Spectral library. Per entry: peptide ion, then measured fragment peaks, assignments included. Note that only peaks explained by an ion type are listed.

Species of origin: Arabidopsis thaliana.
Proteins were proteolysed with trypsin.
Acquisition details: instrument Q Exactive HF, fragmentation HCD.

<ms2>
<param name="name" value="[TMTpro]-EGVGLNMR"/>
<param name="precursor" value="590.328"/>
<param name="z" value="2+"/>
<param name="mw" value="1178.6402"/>
<ms2>
  <p mz="102.056" intensity="9" annotation="immonium E"/>
  <p mz="104.053" intensity="17" annotation="immonium M"/>
  <p mz="112.087" intensity="17" annotation="immonium R-NH3"/>
  <p mz="158.093" intensity="29" annotation="y1-NH3+"/>
  <p mz="175.119" intensity="100" annotation="y1+"/>
  <p mz="285.156" intensity="12" annotation="int GLN"/>
  <p mz="289.133" intensity="19" annotation="y2-NH3+"/>
  <p mz="305.214" intensity="34" annotation="cleaved tag"/>
  <p mz="306.160" intensity="17" annotation="y2+"/>
  <p mz="403.176" intensity="28" annotation="y3-NH3+"/>
  <p mz="406.262" intensity="12" annotation="a1+"/>
  <p mz="420.200" intensity="7" annotation="y3+"/>
  <p mz="434.257" intensity="29" annotation="b1+"/>
  <p mz="491.280" intensity="26" annotation="b2+"/>
  <p mz="562.352" intensity="18" annotation="a3+"/>
  <p mz="573.279" intensity="8" annotation="y5-NH3+"/>
  <p mz="647.369" intensity="52" annotation="b4+"/>
  <p mz="729.371" intensity="10" annotation="y7-NH3+"/>
  <p mz="746.398" intensity="68" annotation="y7+"/>
  <p mz="760.453" intensity="17" annotation="b5+"/>
  <p mz="874.496" intensity="19" annotation="b6+"/>
</ms2>
</ms2>
Confidence in the match: very high, 99%

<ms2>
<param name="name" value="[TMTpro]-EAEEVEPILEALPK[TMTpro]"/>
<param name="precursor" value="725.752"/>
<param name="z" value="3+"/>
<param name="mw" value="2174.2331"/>
<ms2>
  <p mz="102.055" intensity="20" annotation="immonium E"/>
  <p mz="305.214" intensity="17" annotation="cleaved tag"/>
  <p mz="314.171" intensity="8" annotation="int LEA"/>
  <p mz="324.228" intensity="10" annotation="int PIL"/>
  <p mz="326.170" intensity="7" annotation="int VEP"/>
  <p mz="434.255" intensity="6" annotation="b1+"/>
  <p mz="451.319" intensity="98" annotation="y1+"/>
  <p mz="453.271" intensity="12" annotation="int EPIL"/>
  <p mz="548.372" intensity="100" annotation="y2+"/>
  <p mz="634.336" intensity="11" annotation="b3+"/>
  <p mz="661.458" intensity="6" annotation="y3+"/>
  <p mz="763.379" intensity="39" annotation="b4+"/>
  <p mz="862.445" intensity="24" annotation="b5+"/>
  <p mz="973.483" intensity="7" annotation="b6-H2O+"/>
  <p mz="991.488" intensity="68" annotation="b6+"/>
  <p mz="1201.637" intensity="8" annotation="b8+"/>
</ms2>
</ms2>
Confidence in the match: very high, 99%

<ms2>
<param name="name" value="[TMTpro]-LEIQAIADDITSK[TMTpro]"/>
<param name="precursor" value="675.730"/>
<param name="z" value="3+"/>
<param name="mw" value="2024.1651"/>
<ms2>
  <p mz="101.072" intensity="13" annotation="immonium Q"/>
  <p mz="102.056" intensity="16" annotation="immonium E"/>
  <p mz="305.214" intensity="23" annotation="cleaved tag"/>
  <p mz="418.298" intensity="14" annotation="b1+"/>
  <p mz="451.320" intensity="100" annotation="y1+"/>
  <p mz="538.352" intensity="30" annotation="y2+"/>
  <p mz="547.342" intensity="49" annotation="b2+"/>
  <p mz="639.400" intensity="43" annotation="y3+"/>
  <p mz="660.426" intensity="28" annotation="b3+"/>
  <p mz="788.483" intensity="22" annotation="b4+"/>
  <p mz="859.521" intensity="38" annotation="b5+"/>
</ms2>
</ms2>
Confidence in the match: very high, 99%

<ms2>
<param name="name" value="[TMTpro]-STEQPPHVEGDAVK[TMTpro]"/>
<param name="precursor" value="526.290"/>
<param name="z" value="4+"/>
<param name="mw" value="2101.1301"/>
<ms2>
  <p mz="101.072" intensity="4" annotation="immonium Q"/>
  <p mz="102.055" intensity="5" annotation="immonium E"/>
  <p mz="110.072" intensity="10" annotation="immonium H"/>
  <p mz="167.118" intensity="2" annotation="int PP-CO"/>
  <p mz="195.113" intensity="6" annotation="int PP"/>
  <p mz="207.124" intensity="3" annotation="int PH-CO"/>
  <p mz="235.120" intensity="4" annotation="int PH"/>
  <p mz="237.135" intensity="2" annotation="int HV"/>
  <p mz="305.214" intensity="9" annotation="cleaved tag"/>
  <p mz="392.246" intensity="4" annotation="b1+"/>
  <p mz="431.237" intensity="2" annotation="int PPHV"/>
  <p mz="451.320" intensity="100" annotation="y1+"/>
  <p mz="475.283" intensity="5" annotation="b2-H2O+"/>
  <p mz="493.294" intensity="6" annotation="b2+"/>
  <p mz="532.773" intensity="2" annotation="b7-NH3++"/>
  <p mz="541.284" intensity="21" annotation="b7++"/>
  <p mz="550.389" intensity="7" annotation="y2+"/>
  <p mz="560.282" intensity="2" annotation="int PPHVE"/>
  <p mz="590.817" intensity="7" annotation="b8++"/>
  <p mz="622.337" intensity="15" annotation="b3+"/>
  <p mz="635.279" intensity="3" annotation="int PHVEGD"/>
  <p mz="655.339" intensity="7" annotation="b9++"/>
  <p mz="683.852" intensity="2" annotation="b10++"/>
  <p mz="722.401" intensity="5" annotation="a4+"/>
  <p mz="732.851" intensity="2" annotation="b11-NH3++"/>
  <p mz="741.363" intensity="30" annotation="b11++"/>
  <p mz="750.395" intensity="37" annotation="b4+"/>
  <p mz="776.882" intensity="5" annotation="b12++"/>
  <p mz="847.446" intensity="2" annotation="b5+"/>
</ms2>
</ms2>
Confidence in the match: very high, 99%

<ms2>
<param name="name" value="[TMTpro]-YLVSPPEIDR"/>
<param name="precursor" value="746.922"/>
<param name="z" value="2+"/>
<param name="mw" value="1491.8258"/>
<ms2>
  <p mz="112.087" intensity="8" annotation="immonium R-NH3"/>
  <p mz="157.097" intensity="5" annotation="int SP-CO"/>
  <p mz="158.093" intensity="9" annotation="y1-NH3+"/>
  <p mz="175.119" intensity="100" annotation="y1+"/>
  <p mz="185.092" intensity="6" annotation="int SP"/>
  <p mz="227.103" intensity="6" annotation="int PE"/>
  <p mz="273.120" intensity="6" annotation="y2-NH3+"/>
  <p mz="305.214" intensity="23" annotation="cleaved tag"/>
  <p mz="324.156" intensity="14" annotation="int PPE"/>
  <p mz="403.230" intensity="24" annotation="y3+"/>
  <p mz="411.188" intensity="6" annotation="int SPPE"/>
  <p mz="437.239" intensity="8" annotation="int PPEI"/>
  <p mz="440.283" intensity="21" annotation="a1+"/>
  <p mz="455.213" intensity="5" annotation="int PEID"/>
  <p mz="468.278" intensity="48" annotation="b1+"/>
  <p mz="552.267" intensity="21" annotation="int PPEID"/>
  <p mz="553.367" intensity="7" annotation="a2+"/>
  <p mz="581.362" intensity="40" annotation="b2+"/>
  <p mz="612.297" intensity="5" annotation="y5-NH3+"/>
  <p mz="629.326" intensity="7" annotation="y5+"/>
  <p mz="680.431" intensity="27" annotation="b3+"/>
  <p mz="709.351" intensity="32" annotation="y6-NH3+"/>
  <p mz="726.378" intensity="42" annotation="y6+"/>
  <p mz="749.451" intensity="11" annotation="b4-H2O+"/>
  <p mz="767.462" intensity="33" annotation="b4+"/>
  <p mz="796.384" intensity="7" annotation="y7-NH3+"/>
  <p mz="813.410" intensity="26" annotation="y7+"/>
  <p mz="912.480" intensity="20" annotation="y8+"/>
  <p mz="1025.562" intensity="25" annotation="y9+"/>
</ms2>
</ms2>
Confidence in the match: very high, 99%